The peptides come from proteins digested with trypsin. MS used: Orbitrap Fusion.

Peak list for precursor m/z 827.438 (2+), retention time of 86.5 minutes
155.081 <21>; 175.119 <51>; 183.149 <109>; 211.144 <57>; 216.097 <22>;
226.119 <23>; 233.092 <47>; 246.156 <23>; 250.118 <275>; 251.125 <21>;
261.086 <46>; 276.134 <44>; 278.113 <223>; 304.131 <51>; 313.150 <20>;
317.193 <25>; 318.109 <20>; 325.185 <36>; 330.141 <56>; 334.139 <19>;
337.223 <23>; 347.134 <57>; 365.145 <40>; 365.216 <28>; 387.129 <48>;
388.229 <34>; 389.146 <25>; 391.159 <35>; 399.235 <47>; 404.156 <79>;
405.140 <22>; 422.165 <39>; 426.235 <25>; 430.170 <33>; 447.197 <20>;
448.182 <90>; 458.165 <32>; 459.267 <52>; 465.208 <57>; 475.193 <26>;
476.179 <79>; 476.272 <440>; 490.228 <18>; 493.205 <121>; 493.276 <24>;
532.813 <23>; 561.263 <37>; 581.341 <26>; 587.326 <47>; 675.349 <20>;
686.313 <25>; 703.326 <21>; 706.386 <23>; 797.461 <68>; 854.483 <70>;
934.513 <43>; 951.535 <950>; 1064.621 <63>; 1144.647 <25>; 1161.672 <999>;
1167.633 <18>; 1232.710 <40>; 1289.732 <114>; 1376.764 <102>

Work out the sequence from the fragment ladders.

Precursor record: m/z 827.438 | charge 2+ | neutral mass 1652.861 Da.

y series | from C-terminus | start H2O + H+ (19.018):
y1 175.119: +156.101 = R
y2 246.156: +71.037 = A
y3 317.193: +71.037 = A
y4 388.229: +71.036 = A
y5 459.267: +71.038 = A
y6 587.326: +128.059 = Q
y8 797.461: +210.135 = a gap, perhaps L/I + P
y9 854.483: +57.022 = G
y10 951.535: +97.052 = P
y11 1064.621: +113.086 = L/I
y12 1161.672: +97.051 = P
y13 1232.710: +71.038 = A
y14 1289.732: +57.022 = G
y15 1376.764: +87.032 = S
From: last y ion; to: whole peptide (MH+); difference: 277.10 = a gap, perhaps N + Y

b series, read from the N-terminus, beginning at a proton (1.007):
b2 278.113: +277.106 = a gap, perhaps N + Y
b3 365.145: +87.032 = S
b4 422.165: +57.020 = G
b5 493.205: +71.040 = A

Sequence with mass gaps: (277.106 Da)SGAPLPG(210.135 Da)QAAAAR. Each L may be isoleucine.

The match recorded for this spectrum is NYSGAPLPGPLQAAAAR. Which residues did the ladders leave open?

- NY: calculated 277.106, observed 277.106
- PL: calculated 210.137, observed 210.135
Its calculated mass is 1652.863 Da, and the precursor gives 1652.861.

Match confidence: 0.99
Labelled peaks:
int PG 155.081
y1 175.119
int PL-CO 183.149
int PL 211.144
int SGA 216.097
int GAP 226.119
y2 246.156
a2 250.118
b2-NH3 261.086
b2 278.113
int SGAP 313.150
y3 317.193
b3-H2O 347.134
b3 365.145
int PLPG 365.216
y4 388.229
y8++ 399.235
b4-H2O 404.156
b4-NH3 405.140
b4 422.165
y5 459.267
a5 465.208
b5-H2O 475.193
b5-NH3 476.179
y10++ 476.272
b5 493.205
int PGPLQ 493.276
y11++ 532.813
y12++ 581.341
y6 587.326
b7-NH3 686.313
y8 797.461
y9 854.483
y10-NH3 934.513
y10 951.535
y11 1064.621
y12-NH3 1144.647
y12 1161.672
y13 1232.710
y14 1289.732
y15 1376.764